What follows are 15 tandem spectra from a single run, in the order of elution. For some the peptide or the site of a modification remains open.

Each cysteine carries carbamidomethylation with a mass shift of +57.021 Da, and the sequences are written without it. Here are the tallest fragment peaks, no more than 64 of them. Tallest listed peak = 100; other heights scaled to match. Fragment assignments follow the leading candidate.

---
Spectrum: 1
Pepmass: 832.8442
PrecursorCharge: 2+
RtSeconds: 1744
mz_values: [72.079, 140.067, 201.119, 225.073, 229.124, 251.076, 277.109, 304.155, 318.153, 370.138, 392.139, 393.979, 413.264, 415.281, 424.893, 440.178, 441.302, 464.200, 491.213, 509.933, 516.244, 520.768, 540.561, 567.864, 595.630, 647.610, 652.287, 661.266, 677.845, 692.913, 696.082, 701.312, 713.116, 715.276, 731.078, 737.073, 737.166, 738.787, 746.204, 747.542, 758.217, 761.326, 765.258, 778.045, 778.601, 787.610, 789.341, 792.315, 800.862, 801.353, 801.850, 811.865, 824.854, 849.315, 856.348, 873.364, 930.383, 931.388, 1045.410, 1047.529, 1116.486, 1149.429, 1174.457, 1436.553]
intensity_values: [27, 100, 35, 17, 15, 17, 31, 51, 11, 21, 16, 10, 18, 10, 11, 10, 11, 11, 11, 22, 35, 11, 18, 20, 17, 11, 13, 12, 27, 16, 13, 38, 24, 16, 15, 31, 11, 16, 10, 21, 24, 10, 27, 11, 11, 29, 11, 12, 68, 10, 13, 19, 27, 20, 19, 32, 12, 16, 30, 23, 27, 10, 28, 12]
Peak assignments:
- 516.244: y4+
- 701.312: y7+ +GGA
- 873.364: y9+ +GD
- 930.383: y10+ +G
- 1045.410: y11+ +N[Deamidated]
- 1174.457: y12+ +E
- 661.266: y13++ +F
- 1436.553: y14+ +D
- 491.213: b4+
- 792.315: b7+ +EN[Deamidated]G
- 849.315: b8+ +G
- 1149.429: b12+
- 856.348: y9-NH3+
- 72.079: Imm-V
Candidate sequences:
1. VEDFEN[Deamidated]GGDGGAPDER [85%]

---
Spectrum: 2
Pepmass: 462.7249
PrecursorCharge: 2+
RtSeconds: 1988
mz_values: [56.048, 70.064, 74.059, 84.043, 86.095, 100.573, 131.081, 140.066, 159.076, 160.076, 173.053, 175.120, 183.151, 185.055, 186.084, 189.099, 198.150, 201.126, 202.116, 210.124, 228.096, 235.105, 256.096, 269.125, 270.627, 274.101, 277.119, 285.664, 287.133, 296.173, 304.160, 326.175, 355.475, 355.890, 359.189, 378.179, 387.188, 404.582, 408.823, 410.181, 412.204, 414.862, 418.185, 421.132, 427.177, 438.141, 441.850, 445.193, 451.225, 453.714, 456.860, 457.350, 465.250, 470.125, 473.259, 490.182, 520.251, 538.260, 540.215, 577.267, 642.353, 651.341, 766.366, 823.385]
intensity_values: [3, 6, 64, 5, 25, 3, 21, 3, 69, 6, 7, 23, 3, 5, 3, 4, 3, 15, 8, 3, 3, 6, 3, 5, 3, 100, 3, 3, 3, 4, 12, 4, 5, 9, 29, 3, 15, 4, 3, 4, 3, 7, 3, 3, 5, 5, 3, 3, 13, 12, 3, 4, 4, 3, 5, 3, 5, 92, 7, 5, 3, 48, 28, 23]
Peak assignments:
- 175.120: y1+ +R
- 304.160: y2+ +E
- 451.225: y3+ +F
- 538.260: y4+ +S
- 651.341: y5+ +I
- 326.175: y5++
- 766.366: y6+ +D
- 823.385: y7+ +G
- 412.204: y7++
- 159.076: b2+ +TG
- 274.101: b3+ +D
- 387.188: b4+ +I
- 287.133: y2-NH3+
- 520.251: y4-H2O+
- 256.096: b3-H2O+
- 74.059: a1+
- 131.081: a2+
- 359.189: a4+
- 453.714: prec-H2O++
- 173.053: internal GD
- 235.105: internal SF
- 277.119: internal FE
- 84.043: Imm-E-H2O
- 86.095: Imm-L/I
Candidate sequences:
1. TGDISFER [99%]

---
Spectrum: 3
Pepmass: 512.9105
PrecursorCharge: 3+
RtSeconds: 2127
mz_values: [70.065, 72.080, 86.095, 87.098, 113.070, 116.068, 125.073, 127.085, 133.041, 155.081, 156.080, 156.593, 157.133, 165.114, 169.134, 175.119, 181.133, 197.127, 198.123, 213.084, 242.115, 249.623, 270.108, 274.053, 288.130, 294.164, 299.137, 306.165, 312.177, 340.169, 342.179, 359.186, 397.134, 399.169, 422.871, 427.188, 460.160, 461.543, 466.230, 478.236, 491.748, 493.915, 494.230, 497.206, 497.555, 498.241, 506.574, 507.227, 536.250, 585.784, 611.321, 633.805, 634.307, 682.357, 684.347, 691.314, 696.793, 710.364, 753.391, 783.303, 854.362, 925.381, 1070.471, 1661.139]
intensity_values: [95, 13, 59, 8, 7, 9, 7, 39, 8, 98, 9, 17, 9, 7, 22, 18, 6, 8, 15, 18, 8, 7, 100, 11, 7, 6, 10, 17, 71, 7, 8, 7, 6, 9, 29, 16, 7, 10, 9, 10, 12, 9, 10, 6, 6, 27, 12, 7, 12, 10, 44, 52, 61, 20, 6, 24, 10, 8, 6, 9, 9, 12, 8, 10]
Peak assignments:
- 175.119: y1+ +R
- 312.177: y2+ +H
- 156.593: y2++
- 498.241: y4+ +AD
- 249.623: y4++
- 611.321: y5+ +L
- 306.165: y5++
- 682.357: y6+ +A
- 753.391: y7+ +A
- 478.236: y9++ +SD
- 1070.471: y10+ +D
- 633.805: y12++ +PV
- 422.871: y12+++
- 691.314: y13++ +D
- 155.081: b2+ +GP
- 270.108: b3+ +D
- 466.230: b5+ +PV
- 783.303: b8+ +DSD
- 854.362: b9+ +A
- 925.381: b10+ +A
- 294.164: y2-H2O+
- 127.085: a2+
- 242.115: a3+
- 506.574: prec-H2O+++
- 169.134: internal PV-CO
- 197.127: internal PV
- 213.084: internal PD
- 70.065: Imm-P
- 72.080: Imm-V
- 86.095: Imm-L/I
- 87.098: Imm-L/I 13C
- 634.307: y12++ 13C
Candidate sequences:
1. GPDPVDSDAALADHR via the M+1 peak [99%]

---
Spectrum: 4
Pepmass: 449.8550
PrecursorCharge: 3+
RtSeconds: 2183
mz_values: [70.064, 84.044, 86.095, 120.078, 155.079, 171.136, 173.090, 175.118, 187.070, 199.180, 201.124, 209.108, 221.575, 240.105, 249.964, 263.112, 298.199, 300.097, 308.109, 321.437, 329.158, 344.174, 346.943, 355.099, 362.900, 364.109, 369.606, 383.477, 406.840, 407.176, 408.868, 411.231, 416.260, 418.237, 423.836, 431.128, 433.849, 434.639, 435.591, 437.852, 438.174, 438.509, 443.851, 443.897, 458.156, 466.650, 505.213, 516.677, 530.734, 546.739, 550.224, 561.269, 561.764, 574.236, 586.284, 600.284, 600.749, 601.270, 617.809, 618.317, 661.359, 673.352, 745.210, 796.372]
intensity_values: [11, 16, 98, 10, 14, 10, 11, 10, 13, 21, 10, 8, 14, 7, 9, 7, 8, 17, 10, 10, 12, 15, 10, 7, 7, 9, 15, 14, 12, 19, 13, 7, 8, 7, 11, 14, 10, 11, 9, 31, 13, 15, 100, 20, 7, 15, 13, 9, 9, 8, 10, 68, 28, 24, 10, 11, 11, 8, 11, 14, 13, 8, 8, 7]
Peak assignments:
- 175.118: y1+ +R
- 416.260: y4+ +GAI
- 661.359: y7+ +SSA
- 574.236: y11++
- 406.840: y12+++ +A
- 600.749: y12-H2O++
- 173.090: a2+
- 443.851: prec-H2O+++
- 84.044: Imm-E-H2O
- 86.095: Imm-L/I
- 120.078: Imm-F
Candidate sequences:
1. EAGEFDSSAGAIR plus a calcium ion in place of two protons (+37.947 Da), site not determined [25%]

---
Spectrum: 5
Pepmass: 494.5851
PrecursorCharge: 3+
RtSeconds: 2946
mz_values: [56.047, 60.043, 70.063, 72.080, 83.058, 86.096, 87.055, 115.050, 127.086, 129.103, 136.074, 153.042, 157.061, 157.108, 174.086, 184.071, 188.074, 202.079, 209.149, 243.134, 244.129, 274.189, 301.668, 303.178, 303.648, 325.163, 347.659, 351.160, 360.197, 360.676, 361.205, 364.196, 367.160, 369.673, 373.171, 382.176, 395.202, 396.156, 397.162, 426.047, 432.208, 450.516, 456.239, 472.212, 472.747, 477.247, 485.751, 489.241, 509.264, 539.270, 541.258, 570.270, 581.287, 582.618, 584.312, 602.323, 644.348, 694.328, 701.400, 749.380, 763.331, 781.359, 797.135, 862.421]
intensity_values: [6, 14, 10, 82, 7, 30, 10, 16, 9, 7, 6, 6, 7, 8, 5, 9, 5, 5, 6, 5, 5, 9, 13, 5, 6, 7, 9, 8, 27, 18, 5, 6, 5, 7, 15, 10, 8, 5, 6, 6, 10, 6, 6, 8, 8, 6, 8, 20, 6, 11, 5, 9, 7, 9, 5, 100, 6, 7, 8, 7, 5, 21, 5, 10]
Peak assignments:
- 360.197: y3+ +ANR
- 489.241: y4+ +E
- 602.323: y5+ +L
- 301.668: y5++
- 701.400: y6+ +V
- 115.050: b1+ +[Carbamyl]-A
- 202.079: b2+ +S
- 396.156: b4+ +GH
- 694.328: b7+ +LAN
- 781.359: b8+ +S
- 157.108: y1-H2O+
- 472.212: y4-NH3+
- 584.312: y5-H2O+
- 184.071: b2-H2O+
- 382.176: b8-H2O++
- 862.421: b9-H2O+
- 432.208: b9-NH3++
- 87.055: a1+
- 174.086: a2+
- 243.134: internal LE
- 395.202: internal SGHL
- 72.080: Imm-V
- 86.096: Imm-L/I
Candidate sequences:
1. [Carbamyl]-ASGHLANSVLEANR [85%]

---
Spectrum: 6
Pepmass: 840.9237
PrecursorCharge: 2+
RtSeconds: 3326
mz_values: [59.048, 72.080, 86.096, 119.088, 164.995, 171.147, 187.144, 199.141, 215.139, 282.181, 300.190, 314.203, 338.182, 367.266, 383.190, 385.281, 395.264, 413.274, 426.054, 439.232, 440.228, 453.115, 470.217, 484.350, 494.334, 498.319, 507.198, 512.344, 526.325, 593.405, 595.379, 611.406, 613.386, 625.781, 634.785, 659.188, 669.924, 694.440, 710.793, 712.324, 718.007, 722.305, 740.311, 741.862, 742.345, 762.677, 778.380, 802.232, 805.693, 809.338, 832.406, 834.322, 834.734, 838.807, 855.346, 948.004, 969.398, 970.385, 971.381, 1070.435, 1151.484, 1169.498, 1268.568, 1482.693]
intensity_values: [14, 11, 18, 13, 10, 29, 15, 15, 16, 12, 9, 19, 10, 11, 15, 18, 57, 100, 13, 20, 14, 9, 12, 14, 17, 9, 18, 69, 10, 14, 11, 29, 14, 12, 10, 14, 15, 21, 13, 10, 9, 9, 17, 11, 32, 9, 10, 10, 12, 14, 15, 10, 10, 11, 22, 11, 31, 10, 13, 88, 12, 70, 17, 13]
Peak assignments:
- 338.182: y2+ +YR
- 439.232: y3+ +T
- 740.311: y6+ +GDE
- 855.346: y7+ +N[Deamidated]
- 969.398: y8+ +N
- 1070.435: y9+ +T
- 1169.498: y10+ +V
- 1268.568: y11+ +V
- 634.785: y11++
- 1482.693: y13+ +TL
- 741.862: y13++
- 199.141: b2+ +VV
- 300.190: b3+ +T
- 413.274: b4+ +L
- 512.344: b5+ +V
- 611.406: b6+ +V
- 722.305: y6-H2O+
- 1151.484: y10-H2O+
- 625.781: y11-H2O++
- 282.181: b3-H2O+
- 395.264: b4-H2O+
- 494.334: b5-H2O+
- 593.405: b6-H2O+
- 694.440: b7-H2O+
- 171.147: a2+
- 385.281: a4+
- 484.350: a5+
- 832.406: prec-NH3++
- 187.144: internal TL-CO
- 215.139: internal TL
- 314.203: internal VTL
- 72.080: Imm-V
- 86.096: Imm-L/I
Candidate sequences:
1. VVTLVVTNN[Deamidated]GDETYR [99%]

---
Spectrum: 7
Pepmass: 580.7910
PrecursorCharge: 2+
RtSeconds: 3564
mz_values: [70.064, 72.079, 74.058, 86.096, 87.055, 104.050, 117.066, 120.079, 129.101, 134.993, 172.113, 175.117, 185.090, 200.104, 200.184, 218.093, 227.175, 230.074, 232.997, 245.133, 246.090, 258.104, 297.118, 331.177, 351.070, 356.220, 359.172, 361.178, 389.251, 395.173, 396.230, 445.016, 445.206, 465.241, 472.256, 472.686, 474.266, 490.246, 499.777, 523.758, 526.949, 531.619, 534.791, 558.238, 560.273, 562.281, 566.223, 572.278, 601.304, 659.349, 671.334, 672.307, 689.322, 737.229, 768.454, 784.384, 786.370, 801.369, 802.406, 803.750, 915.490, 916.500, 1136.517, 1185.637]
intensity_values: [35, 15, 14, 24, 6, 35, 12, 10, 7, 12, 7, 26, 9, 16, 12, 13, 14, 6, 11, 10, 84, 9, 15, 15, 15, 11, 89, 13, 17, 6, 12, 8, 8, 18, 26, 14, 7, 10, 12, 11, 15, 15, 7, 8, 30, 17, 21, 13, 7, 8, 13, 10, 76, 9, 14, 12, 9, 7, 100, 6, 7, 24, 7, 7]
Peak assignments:
- 175.117: y1+ +R
- 361.178: y3+ +GE
- 560.273: y5+ +AQ
- 689.322: y6+ +E
- 802.406: y7+ +L
- 915.490: y8+ +I
- 523.758: y9++ +M
- 246.090: b2+ +[Carbamyl]-AM
- 359.172: b3+ +I
- 472.256: b4+ +L
- 601.304: b5+ +E
- 672.307: y6-NH3+
- 784.384: y7-H2O+
- 87.055: a1+
- 218.093: a2+
- 331.177: a3+
- 572.278: prec-NH3++
- 227.175: internal IL
- 245.133: internal MI
- 86.096: Imm-L/I
- 104.050: Imm-M
Candidate sequences:
1. [Carbamyl]-AMILEAQGER [90%]

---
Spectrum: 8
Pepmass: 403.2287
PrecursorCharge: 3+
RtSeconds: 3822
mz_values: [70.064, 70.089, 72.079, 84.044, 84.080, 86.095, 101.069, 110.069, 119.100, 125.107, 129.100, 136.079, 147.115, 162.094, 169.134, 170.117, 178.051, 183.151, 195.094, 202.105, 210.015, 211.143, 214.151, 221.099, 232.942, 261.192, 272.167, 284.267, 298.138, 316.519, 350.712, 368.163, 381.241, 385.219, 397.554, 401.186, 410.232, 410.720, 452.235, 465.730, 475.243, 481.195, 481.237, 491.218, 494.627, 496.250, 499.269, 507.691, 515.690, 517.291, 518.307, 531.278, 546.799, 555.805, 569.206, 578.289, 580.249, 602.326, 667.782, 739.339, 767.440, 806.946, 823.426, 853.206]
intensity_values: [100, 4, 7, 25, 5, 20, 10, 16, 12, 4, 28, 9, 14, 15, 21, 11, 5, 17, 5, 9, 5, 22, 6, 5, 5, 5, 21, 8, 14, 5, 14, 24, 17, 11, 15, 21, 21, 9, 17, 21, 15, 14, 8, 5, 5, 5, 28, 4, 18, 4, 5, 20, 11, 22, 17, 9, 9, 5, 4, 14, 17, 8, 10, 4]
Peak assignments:
- 147.115: y1+ +K
- 517.291: y4+ +QEL
- 767.440: y6+ +HI
- 499.269: y8++ +TE
- 555.805: y9++ +L
- 211.143: b2+ +PL
- 578.289: b5+ +TEH
- 531.278: b9++
- 129.100: y1-H2O+
- 546.799: y9-H2O++
- 465.730: b8-H2O++
- 183.151: a2+
- 397.554: prec-NH3+++
- 481.237: internal LTEH
- 70.064: Imm-P
- 84.044: Imm-E-H2O
- 84.080: Imm-K-NH3
- 86.095: Imm-L/I
- 101.069: Imm-Q
- 110.069: Imm-H
Candidate sequences:
1. PLTEHIQELK [95%]

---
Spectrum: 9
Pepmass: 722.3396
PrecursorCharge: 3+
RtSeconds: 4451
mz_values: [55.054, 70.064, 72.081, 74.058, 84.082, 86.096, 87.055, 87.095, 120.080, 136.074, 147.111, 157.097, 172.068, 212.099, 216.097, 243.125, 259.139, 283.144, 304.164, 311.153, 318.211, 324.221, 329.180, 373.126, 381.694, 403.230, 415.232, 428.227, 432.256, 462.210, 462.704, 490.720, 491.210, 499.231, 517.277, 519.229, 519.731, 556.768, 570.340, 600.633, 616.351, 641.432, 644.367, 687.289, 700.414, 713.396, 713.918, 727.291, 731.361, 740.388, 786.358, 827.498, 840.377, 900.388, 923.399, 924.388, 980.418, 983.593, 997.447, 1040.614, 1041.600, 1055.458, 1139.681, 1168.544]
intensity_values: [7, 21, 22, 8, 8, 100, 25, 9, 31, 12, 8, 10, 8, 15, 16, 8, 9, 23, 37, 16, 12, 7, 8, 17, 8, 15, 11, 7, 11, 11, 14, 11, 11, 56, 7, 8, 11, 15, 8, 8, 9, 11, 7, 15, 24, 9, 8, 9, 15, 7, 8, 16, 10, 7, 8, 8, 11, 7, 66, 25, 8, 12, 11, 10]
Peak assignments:
- 373.126: y3+ +HGC
- 687.289: y6+ +QSV
- 786.358: y7+ +V
- 900.388: y8+ +N
- 997.447: y9+ +P
- 499.231: y9++
- 727.291: b6+
- 840.377: b7+ +I
- 1055.458: b9+ +TN
- 1168.544: b10+ +I
- 980.418: y9-NH3+
- 490.720: y9-NH3++
- 923.399: b8-H2O+
- 283.144: a2+
- 216.097: internal TN
- 329.180: internal ITN
- 70.064: Imm-P
- 72.081: Imm-V
- 86.096: Imm-L/I
- 87.055: Imm-N
- 120.080: Imm-F
- 136.074: Imm-Y
Candidate sequences:
1. YFETDAITNIPNVQSVHGC [90%]

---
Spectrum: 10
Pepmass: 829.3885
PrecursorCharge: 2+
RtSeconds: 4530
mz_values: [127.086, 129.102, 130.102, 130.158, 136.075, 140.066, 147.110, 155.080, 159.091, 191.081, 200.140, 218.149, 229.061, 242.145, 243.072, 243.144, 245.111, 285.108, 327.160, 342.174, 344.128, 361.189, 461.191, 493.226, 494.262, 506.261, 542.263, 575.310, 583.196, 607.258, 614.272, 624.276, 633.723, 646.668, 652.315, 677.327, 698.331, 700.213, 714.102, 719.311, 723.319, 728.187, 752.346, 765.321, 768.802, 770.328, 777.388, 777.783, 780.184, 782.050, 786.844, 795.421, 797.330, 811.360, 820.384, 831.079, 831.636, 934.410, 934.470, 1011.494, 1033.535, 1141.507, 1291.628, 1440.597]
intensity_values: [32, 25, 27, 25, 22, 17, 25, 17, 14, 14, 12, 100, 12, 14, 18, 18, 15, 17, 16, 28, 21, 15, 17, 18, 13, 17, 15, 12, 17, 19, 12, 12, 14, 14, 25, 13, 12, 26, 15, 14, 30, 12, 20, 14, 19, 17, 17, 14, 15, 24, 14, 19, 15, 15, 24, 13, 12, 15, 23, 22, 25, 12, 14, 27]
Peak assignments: no assignments
Candidate sequences: unassigned

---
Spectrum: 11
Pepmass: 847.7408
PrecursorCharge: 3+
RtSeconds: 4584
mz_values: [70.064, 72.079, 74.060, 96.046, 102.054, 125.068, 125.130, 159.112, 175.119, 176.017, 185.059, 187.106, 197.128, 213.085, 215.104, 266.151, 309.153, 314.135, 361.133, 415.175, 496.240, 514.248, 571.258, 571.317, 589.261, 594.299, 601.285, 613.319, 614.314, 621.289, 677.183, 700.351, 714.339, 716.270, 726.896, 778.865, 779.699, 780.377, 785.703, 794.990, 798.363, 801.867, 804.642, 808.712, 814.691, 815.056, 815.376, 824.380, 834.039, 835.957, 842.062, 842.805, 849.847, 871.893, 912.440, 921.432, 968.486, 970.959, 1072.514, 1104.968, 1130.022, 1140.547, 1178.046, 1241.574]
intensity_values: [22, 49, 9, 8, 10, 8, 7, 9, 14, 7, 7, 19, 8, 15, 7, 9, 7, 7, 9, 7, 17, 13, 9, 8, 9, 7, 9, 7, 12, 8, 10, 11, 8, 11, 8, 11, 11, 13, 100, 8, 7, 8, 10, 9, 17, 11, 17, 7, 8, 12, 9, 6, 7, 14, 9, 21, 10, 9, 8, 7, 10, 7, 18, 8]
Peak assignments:
- 175.119: y1+ +R
- 968.486: y9+
- 1140.547: y11+ +GN[Deamidated]
- 1241.574: y12+ +T
- 621.289: y12++
- 714.339: y13++ +W
- 778.865: y14++ +E
- 871.893: y15++ +W
- 921.432: y16++ +V
- 970.959: y17++ +V
- 1178.046: y21++
- 785.703: y21+++
- 187.106: b2+ +VS
- 601.285: b6+
- 700.351: b7+ +V
- 912.440: y16-H2O++
- 266.151: b3-H2O+
- 159.112: a2+
- 842.062: prec-NH3+++
- 314.135: internal PDT
- 514.248: internal PDTTV
- 613.319: internal PDTTVV
- 70.064: Imm-P
- 72.079: Imm-V
- 74.060: Imm-T
- 102.054: Imm-E
Candidate sequences:
1. VSPDTTVVWEWTGN[Deamidated]GGTHNVVER [80%]
2. VSPDTTVVWEWTGNGGTHN[Deamidated]VVER [10%]

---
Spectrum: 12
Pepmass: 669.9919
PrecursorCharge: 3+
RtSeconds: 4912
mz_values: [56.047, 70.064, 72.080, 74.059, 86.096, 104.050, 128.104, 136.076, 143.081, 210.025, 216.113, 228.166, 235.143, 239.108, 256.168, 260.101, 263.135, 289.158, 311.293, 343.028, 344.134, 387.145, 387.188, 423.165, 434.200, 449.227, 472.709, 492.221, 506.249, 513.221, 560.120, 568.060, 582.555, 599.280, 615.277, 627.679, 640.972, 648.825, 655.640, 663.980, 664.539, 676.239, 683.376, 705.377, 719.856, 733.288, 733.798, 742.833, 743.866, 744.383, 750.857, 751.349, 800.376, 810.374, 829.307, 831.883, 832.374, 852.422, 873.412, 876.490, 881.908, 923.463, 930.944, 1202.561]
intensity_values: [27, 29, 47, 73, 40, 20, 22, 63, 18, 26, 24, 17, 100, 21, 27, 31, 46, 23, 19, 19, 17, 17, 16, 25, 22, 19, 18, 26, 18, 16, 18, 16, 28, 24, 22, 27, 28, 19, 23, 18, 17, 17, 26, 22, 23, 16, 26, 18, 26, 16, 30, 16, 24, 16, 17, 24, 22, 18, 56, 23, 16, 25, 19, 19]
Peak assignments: no assignments
Candidate sequences: no peptide assigned

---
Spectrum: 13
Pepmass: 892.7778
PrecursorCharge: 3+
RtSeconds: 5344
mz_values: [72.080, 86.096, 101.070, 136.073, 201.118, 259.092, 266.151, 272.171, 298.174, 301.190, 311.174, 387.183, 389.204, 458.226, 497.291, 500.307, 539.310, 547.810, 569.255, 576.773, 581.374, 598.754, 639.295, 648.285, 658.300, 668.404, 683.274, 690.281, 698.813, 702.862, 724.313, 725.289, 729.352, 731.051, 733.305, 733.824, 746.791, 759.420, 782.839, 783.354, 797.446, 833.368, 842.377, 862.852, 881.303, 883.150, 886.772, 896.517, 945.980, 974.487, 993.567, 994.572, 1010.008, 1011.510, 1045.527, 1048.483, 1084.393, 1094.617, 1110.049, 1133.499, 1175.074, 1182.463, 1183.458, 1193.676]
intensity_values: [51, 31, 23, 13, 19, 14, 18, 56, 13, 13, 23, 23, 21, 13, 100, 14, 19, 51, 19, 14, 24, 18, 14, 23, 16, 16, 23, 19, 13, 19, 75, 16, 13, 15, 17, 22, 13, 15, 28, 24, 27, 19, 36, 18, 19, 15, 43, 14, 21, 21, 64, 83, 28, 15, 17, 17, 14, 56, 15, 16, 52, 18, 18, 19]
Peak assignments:
- 272.171: y2+ +PR
- 581.374: y5+ +PIV
- 668.404: y6+ +S
- 797.446: y7+ +E
- 896.517: y8+ +V
- 993.567: y9+ +P
- 497.291: y9++
- 1094.617: y10+ +T
- 547.810: y10++
- 1193.676: y11+ +V
- 945.980: y17++
- 974.487: y18++ +G
- 1010.008: y19++ +A
- 1045.527: y20++ +A
- 1110.049: y21++ +E
- 458.226: b5+
- 658.300: b7+ +EA
- 1182.463: b12+
- 311.174: b4-H2O+
- 569.255: b6-H2O+
- 101.070: a2+
- 886.772: prec-H2O+++
- 259.092: internal EE
- 298.174: internal VTP
- 387.183: internal GSIE
- 389.204: internal STVT
- 72.080: Imm-V
- 86.096: Imm-L/I
- 1183.458: b12+ 13C
Candidate sequences:
1. AGSIEEAAGCDVLSTVTPVESPIVPR with a sodium ion in place of a proton (+21.982 Da); the site is not settled [90%]

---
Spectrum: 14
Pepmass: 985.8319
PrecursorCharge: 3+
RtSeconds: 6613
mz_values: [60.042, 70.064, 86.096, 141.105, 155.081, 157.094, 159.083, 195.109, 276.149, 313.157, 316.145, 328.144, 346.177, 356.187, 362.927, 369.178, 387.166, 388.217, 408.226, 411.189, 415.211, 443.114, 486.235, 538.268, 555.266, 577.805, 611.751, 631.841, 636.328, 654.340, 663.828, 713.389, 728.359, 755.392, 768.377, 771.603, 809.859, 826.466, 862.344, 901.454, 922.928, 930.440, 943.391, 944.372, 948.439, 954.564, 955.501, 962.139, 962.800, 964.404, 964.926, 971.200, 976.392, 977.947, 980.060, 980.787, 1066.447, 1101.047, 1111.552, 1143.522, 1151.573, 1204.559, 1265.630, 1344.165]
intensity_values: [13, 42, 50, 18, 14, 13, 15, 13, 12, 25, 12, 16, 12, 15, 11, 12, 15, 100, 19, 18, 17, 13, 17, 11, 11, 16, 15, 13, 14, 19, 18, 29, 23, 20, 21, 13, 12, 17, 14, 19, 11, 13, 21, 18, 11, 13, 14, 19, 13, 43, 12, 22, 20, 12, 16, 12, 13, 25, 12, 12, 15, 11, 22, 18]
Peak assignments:
- 388.217: y4+
- 713.389: y7+ +PLD
- 826.466: y8+ +L
- 577.805: y11++ +EAQ
- 1101.047: y21++
- 1151.573: y22++ +T
- 1265.630: y24++ +EV
- 654.340: b7+
- 755.392: b8+ +T
- 408.226: b5-H2O+
- 636.328: b7-H2O+
- 141.105: a2+
- 70.064: Imm-P
- 86.096: Imm-L/I
Candidate sequences:
1. APTGVEVTPESLDVIAEAEAQLPLDPSGK and a sodium ion in place of a proton (+21.982 Da), position not fixed by the fragments [40%]

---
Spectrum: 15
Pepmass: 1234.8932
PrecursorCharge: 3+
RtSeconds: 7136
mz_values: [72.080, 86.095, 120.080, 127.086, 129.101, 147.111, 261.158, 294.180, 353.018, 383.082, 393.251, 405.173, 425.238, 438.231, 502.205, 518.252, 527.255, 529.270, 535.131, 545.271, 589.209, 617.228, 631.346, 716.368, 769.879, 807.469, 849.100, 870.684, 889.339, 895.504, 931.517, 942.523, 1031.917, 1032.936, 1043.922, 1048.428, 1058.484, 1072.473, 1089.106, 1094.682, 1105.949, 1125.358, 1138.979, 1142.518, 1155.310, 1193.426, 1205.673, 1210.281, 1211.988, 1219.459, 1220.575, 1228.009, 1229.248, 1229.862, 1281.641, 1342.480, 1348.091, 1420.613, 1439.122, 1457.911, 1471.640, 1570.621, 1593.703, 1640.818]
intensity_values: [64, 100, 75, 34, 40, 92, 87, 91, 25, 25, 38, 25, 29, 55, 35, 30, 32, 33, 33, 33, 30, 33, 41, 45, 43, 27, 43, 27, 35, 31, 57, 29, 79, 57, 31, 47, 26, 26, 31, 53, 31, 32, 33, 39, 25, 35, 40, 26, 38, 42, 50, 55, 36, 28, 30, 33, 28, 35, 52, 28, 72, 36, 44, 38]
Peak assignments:
- 147.111: y1+ +K
- 294.180: y2+ +F
- 393.251: y3+ +V
- 1640.818: y15+
- 1228.009: y23++
- 1420.613: y28++
- 261.158: b2+ +LF
- 518.252: b4+ +EQ
- 631.346: b5+ +L
- 129.101: y1-H2O+
- 1348.091: y26-NH3++
- 405.173: internal FEQ
- 72.080: Imm-V
- 86.095: Imm-L/I
- 120.080: Imm-F
Candidate sequences:
1. LFEQLMTAGTGVSDSPSMGDFPDLGSMSLQTAVFK with a calcium ion in place of two protons (+37.947 Da); the site is not settled [40%]

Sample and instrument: The sample was prepared from Haloferax mediterranei ATCC 33500. Sample conditions: strain: R-4 (ATCC 33500); material: membrane fraction (detergent micelles); genotype: wild type; treatment: anaerobic with 50 mM nitrate (denitrifying); time: 6 days anaerobic incubation; medium: 20% salt water with 0.5% yeast extract; extract: Triton X-100 solubilised membrane proteins; method: reversed-phase peptide LC, positive ESI QTOF, Auto MS/MS. The digesting enzyme was trypsin. Tandem mass spectra were obtained by CID.